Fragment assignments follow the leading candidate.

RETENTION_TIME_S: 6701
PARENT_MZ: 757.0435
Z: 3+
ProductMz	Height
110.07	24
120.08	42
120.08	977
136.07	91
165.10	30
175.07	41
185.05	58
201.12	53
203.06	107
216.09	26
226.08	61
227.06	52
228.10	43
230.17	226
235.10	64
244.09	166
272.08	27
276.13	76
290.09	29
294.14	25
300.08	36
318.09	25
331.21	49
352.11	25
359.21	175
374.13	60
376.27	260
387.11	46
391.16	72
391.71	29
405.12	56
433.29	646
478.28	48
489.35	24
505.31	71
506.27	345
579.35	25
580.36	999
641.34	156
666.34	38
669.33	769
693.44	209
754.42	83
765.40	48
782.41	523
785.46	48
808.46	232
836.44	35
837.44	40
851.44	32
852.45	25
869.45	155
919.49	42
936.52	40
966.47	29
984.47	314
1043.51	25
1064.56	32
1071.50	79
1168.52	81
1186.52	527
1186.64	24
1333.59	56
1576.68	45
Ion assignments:
376.27  y1 +K(+229.16)
433.29  y2 +G
580.36  y3 +F
693.44  y4 +I
808.46  y5 +D
936.52  y6 +Q
359.21  b1 +(+229.16)-E
506.27  b2 +F
669.33  b3 +Y
782.41  b4 +L
869.45  b5 +S
984.47  b6 +D
1071.50  b7 +S
1186.52  b8 +D
1333.59  b9 +F
1576.68  b11 +QD
919.49  y6-NH3
851.44  b5-H2O
966.47  b6-H2O
1168.52  b8-H2O
331.21  a1
478.28  a2
641.34  a3
754.42  a4
1043.51  a7
175.07  int SD-CO
185.05  int SD-H2O
201.12  int LS
203.06  int SD
216.09  int QD-CO
244.09  int QD
272.08  int SDS-H2O
276.13  int FQ
290.09  int SDS
300.08  int DSD-H2O
318.09  int DSD
391.16  int DFQ
405.12  int SDSD
120.08  imm. F
136.07  imm. Y
230.17  tag ion
Best hit: (+229.16)-EFYLSDSDFQDIFGK(+229.16)
Confidence: 99%
Mods: a TMT 6/10/11-plex tag on the N-terminus and a TMT 6/10/11-plex tag on K15
Formula: C100[13C]8H155N19[15N]2O32
Intensity explained: 90%
Backbone bonds with an ion: 14 of 14
Protein match: Villin-like protein (Vill, Q91YD6)
Protein positions: 822-836
Measured neutral mass: 2268.109 Da
Order taken from the database: none

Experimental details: Sample: Mus musculus. Sample details: run type: fraction series; material: striatum; mixed conditions: vehicle + L-dopa and sitagliptin + L-dopa; fraction: fraction 01. Cleavage enzyme: trypsin. Mass spectrometer: Orbitrap Exploris 240. Fragmentation method: HCD.